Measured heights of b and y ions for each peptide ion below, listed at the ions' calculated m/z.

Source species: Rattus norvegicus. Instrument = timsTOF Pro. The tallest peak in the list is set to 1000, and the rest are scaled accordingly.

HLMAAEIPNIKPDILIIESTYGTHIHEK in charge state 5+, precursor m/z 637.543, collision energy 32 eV
764.394 (1000)[y(13)^2+]  715.877 (814)[b(13)^2+]  653.308 (729)[b(6)]  707.852 (721)[y(12)^2+]  821.426 (628)[y(7)]
413.214 (571)[y(3)]  453.228 (543)[b(4)]  828.961 (521)[b(15)^2+]  764.405 (493)[y(6)]  586.788 (479)[y(10)^2+]
772.419 (450)[b(14)^2+]  766.392 (221)[b(7)]  1301.612 (221)[y(11)]  651.310 (200)[y(11)^2+]  524.265 (186)[b(5)]
877.478 (164)[y(15)^2+]  382.191 (64)[b(3)]  1172.569 (64)[y(10)]

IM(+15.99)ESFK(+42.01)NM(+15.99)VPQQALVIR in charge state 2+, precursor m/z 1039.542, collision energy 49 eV
387.271 (1000)[y(3)]  500.355 (897)[y(4)]  924.562 (795)[y(8)]  699.451 (769)[y(6)]  288.203 (675)[y(2)]
1023.631 (624)[y(9)]  571.393 (573)[y(5)]  908.418 (564)[b(7)]  1284.709 (547)[y(11)]  261.127 (496)[b(2)]
624.270 (496)[b(5)]  1454.815 (496)[y(12)]  794.375 (444)[b(6)]  1154.522 (419)[b(9)]  477.201 (367)[b(4)]
1170.666 (308)[y(10)]  1055.454 (222)[b(8)]  827.510 (214)[y(7)]

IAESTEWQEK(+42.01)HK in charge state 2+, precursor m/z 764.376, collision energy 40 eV
284.172 (1000)[y(2)]  711.378 (910)[y(5)]  631.293 (892)[b(6)]  1026.500 (820)[y(7)]  1214.580 (622)[y(9)]
897.458 (604)[y(6)]  817.373 (567)[b(7)]  1074.474 (549)[b(9)]  401.203 (504)[b(4)]  454.277 (496)[y(3)]
1127.548 (432)[y(8)]  945.431 (351)[b(8)]  1381.638 (306)[b(11)]  583.320 (198)[y(4)]  1414.660 (180)[y(11)]
1343.623 (81)[y(10)]

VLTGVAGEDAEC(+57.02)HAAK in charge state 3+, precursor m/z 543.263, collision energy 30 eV
708.315 (1000)[y(14)^2+]  544.227 (930)[y(10)^2+]  901.383 (930)[y(8)]  786.356 (884)[y(7)]  579.746 (814)[y(11)^2+]
1158.484 (314)[y(11)]  1087.447 (302)[y(10)]  715.319 (244)[y(6)]

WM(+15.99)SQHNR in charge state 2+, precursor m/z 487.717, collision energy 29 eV
641.311 (1000)[y(5)]  334.122 (746)[b(2)]  554.279 (737)[y(4)]  788.347 (675)[y(6)]  289.162 (667)[y(2)]
426.221 (482)[y(3)]

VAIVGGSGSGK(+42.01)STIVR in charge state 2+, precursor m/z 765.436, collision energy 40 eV
1147.607 (1000)[y(12)]  575.351 (800)[y(5)]  284.197 (762)[b(3)]  1256.684 (487)[b(14)]  488.319 (476)[y(4)]
1246.675 (476)[y(13)]  387.271 (459)[y(3)]  383.265 (443)[b(4)]  584.340 (438)[b(7)]  274.187 (416)[y(2)]
440.287 (411)[b(5)]  1090.585 (368)[y(11)]  745.457 (335)[y(6)]  802.478 (335)[y(7)]  889.510 (335)[y(8)]
728.394 (324)[b(9)]  1033.564 (286)[y(10)]  946.532 (265)[y(9)]  641.362 (243)[b(8)]  955.521 (222)[b(11)]
497.308 (195)[b(6)]  1359.759 (157)[y(14)]  1042.553 (135)[b(12)]  785.415 (130)[b(10)]

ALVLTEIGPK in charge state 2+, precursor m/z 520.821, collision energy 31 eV
644.361 (1000)[y(6)]  543.314 (665)[y(5)]  284.197 (631)[b(3)]  757.445 (614)[y(7)]  856.514 (568)[y(8)]
244.166 (551)[y(2)]  414.271 (420)[y(4)]  498.329 (358)[b(5)]  301.187 (136)[y(3)]  397.281 (57)[b(4)]
797.477 (51)[b(8)]

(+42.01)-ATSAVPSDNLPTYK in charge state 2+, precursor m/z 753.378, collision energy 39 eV
508.277 (1000)[y(4)]  373.172 (910)[b(4)]  1034.515 (655)[y(9)]  302.135 (418)[b(3)]  850.430 (339)[y(7)]
569.293 (282)[b(6)]  1133.584 (266)[y(10)]  1204.621 (203)[y(11)]  621.361 (147)[y(5)]  472.240 (102)[b(5)]

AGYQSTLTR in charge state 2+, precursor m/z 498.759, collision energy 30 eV
705.389 (1000)[y(6)]  577.330 (821)[y(5)]  868.452 (540)[y(7)]  389.251 (491)[y(3)]  292.129 (402)[b(3)]
490.298 (378)[y(4)]  420.188 (271)[b(4)]  276.167 (234)[y(2)]  925.474 (38)[y(8)]

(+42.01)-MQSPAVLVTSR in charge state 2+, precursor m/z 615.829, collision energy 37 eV
842.509 (1000)[y(8)]  929.541 (950)[y(9)]  745.457 (450)[y(7)]  302.117 (424)[b(2)]  262.151 (348)[y(2)]
575.351 (324)[y(5)]  389.149 (235)[b(3)]  363.199 (225)[y(3)]  1057.600 (195)[y(10)]  462.267 (189)[y(4)]
557.239 (182)[b(5)]  656.307 (182)[b(6)]  674.420 (119)[y(6)]

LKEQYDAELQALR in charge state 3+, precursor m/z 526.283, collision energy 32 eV
371.229 (1000)[b(3)]  487.299 (958)[y(4)]  359.240 (863)[y(3)]  848.415 (863)[b(7)]  668.331 (811)[y(11)^2+]
288.203 (800)[y(2)]  600.383 (758)[y(5)]  499.287 (610)[b(4)]  729.425 (547)[y(6)]  662.351 (463)[b(5)]
777.378 (421)[b(6)]  800.462 (421)[y(7)]  977.457 (326)[b(8)]

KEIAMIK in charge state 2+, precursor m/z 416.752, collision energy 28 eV
575.359 (1000)[y(5)]  704.401 (681)[y(6)]  260.197 (632)[y(2)]  573.307 (524)[b(5)]  462.274 (520)[y(4)]
686.391 (446)[b(6)]  258.145 (431)[b(2)]  371.229 (397)[b(3)]  391.237 (392)[y(3)]  442.266 (368)[b(4)]

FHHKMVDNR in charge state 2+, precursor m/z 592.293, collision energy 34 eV
762.393 (1000)[y(6)]  634.298 (590)[y(5)]  503.257 (578)[y(4)]  404.189 (546)[y(3)]  899.452 (516)[y(7)]
289.162 (491)[y(2)]  285.135 (453)[b(2)]  681.329 (441)[b(5)]  422.194 (366)[b(3)]  895.424 (298)[b(7)]
550.288 (149)[b(4)]  1009.467 (56)[b(8)]

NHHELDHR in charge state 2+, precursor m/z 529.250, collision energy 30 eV
518.211 (1000)[b(4)]  252.109 (940)[b(2)]  669.331 (929)[y(5)]  746.322 (917)[b(6)]  312.178 (714)[y(2)]
540.289 (369)[y(4)]  389.168 (274)[b(3)]  806.390 (262)[y(6)]